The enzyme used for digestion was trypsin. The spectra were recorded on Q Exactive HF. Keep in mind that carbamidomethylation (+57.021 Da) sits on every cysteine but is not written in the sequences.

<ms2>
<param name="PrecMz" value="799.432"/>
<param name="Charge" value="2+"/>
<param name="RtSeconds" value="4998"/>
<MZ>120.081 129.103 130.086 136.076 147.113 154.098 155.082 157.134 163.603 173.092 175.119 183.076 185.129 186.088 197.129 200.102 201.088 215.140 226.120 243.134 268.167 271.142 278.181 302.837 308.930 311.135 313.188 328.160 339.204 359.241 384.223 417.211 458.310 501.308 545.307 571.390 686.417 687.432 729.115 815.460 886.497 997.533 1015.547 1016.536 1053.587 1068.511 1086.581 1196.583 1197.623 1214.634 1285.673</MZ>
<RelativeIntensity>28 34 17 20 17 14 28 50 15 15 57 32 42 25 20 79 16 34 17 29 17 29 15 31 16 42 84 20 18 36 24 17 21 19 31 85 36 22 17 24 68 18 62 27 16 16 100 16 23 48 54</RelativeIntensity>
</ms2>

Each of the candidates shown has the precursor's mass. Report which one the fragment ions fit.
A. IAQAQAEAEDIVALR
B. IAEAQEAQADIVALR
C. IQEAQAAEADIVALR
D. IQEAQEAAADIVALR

Candidate A.

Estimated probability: 99%
Interpreted peaks:
a2	157.134
int(AE-28)	173.092
y1	175.119
int(AE-18)	183.076
b2	185.129
int(AQ)	200.102
int(AE)	201.088
int(AQA)	271.142
b3	313.188
int(QAQ)	328.160
y3	359.241
b4	384.223
y4	458.310
y5	571.390
y6	686.417
y7	815.460
y8	886.497
y9-18	997.533
y9	1015.547
y10	1086.581
y11-17	1197.623
y11	1214.634
y12	1285.673